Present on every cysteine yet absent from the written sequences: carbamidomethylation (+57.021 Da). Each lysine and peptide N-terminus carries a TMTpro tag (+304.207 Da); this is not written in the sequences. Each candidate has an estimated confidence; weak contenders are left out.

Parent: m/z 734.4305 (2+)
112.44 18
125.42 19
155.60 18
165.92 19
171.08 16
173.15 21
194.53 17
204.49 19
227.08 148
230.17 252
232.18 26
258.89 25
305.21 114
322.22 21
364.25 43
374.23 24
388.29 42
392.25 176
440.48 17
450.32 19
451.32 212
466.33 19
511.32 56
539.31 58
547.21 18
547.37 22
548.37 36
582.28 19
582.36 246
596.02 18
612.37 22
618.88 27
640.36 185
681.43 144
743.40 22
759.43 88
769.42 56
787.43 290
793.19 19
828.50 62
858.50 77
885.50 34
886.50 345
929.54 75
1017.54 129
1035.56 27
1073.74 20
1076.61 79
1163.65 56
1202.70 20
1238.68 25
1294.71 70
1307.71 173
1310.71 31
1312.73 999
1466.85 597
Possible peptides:
1. SFTFVMK (near certain)
Formula: C57[13C]14H112N10[15N]4O16S
Calculated mass: 1466.8453 Da
Precursor mass error: +0.8 ppm
Intensity explained: 45%
Backbone bonds with an ion: 6 of 6
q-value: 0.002
Peak identities:
112.44 18 ?
125.42 19 ?
155.60 18 ?
165.92 19 ?
171.08 16 ?
173.15 21 ?
194.53 17 ?
204.49 19 ?
227.08 148 ?
230.17 252 ?
232.18 26 ?
258.89 25 ?
305.21 114 tag ion
322.22 21 ?
364.25 43 a_1
374.23 24 ?
388.29 42 ?
392.25 176 b_1
440.48 17 ?
450.32 19 ?
451.32 212 y_1
466.33 19 ?
511.32 56 a_2
539.31 58 b_2
547.21 18 ?
547.37 22 ?
548.37 36 ?
582.28 19 ?
582.36 246 y_2
596.02 18 ?
612.37 22 a_3
618.88 27 ?
640.36 185 b_3
681.43 144 y_3
743.40 22 ?
759.43 88 a_4
769.42 56 b_4-18
787.43 290 b_4
793.19 19 ?
828.50 62 y_4
858.50 77 a_5
885.50 34 ?
886.50 345 b_5
929.54 75 y_5
1017.54 129 b_6
1035.56 27 ?
1073.74 20 ?
1076.61 79 y_6
1163.65 56 ?
1202.70 20 ?
1238.68 25 ?
1294.71 70 ?
1307.71 173 ?
1310.71 31 ?
1312.73 999 ?
1466.85 597 ?

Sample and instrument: The proteins underwent trypsin digestion. The mass spectrometer was Orbitrap Exploris 480. Peaks come from MaxQuant's processed lists, in which most multiply charged fragments are given as 1+.